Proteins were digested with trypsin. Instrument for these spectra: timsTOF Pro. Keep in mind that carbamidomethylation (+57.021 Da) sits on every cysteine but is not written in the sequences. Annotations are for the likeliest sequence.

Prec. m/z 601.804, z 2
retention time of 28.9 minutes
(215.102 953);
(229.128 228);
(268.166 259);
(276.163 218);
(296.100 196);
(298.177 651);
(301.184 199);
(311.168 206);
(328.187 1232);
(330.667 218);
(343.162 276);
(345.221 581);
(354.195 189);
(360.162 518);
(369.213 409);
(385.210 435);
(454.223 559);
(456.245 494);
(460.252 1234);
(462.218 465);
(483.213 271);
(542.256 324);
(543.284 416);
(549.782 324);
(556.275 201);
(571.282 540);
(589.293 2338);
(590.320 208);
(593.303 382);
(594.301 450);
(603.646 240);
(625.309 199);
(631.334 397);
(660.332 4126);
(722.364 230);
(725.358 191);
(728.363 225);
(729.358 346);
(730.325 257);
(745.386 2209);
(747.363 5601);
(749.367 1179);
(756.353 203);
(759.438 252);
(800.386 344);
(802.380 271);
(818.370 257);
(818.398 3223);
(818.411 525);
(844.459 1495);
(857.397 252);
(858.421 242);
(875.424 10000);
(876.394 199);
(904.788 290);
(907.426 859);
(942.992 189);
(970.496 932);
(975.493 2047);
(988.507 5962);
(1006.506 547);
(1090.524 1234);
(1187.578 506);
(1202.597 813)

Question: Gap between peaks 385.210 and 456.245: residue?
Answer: The difference is 71.035, which corresponds to alanine (A), residue mass 71.037.

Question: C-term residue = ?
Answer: R (arginine).

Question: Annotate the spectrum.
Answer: 345.221 y3, 460.252 y4, 589.293 y5, 660.332 y6, 330.667 y6++, 747.363 y7, 818.398 y8, 875.424 y9, 988.507 y10, 215.102 b2, 328.187 b3, 385.210 b4, 456.245 b5, 229.128 y2-NH3, 571.282 y5-H2O, 729.358 y7-H2O, 800.386 y8-H2O, 970.496 y10-H2O, 1202.597 prec

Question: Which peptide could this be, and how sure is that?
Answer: DVLGASAEDVAR
Match confidence: 0.99
Other contenders: none found
Likely interfering peptide: IDMVNDQLAGK (2+), giving 360.162 b3, 745.386 y7, 975.493 y9, 1090.524 y10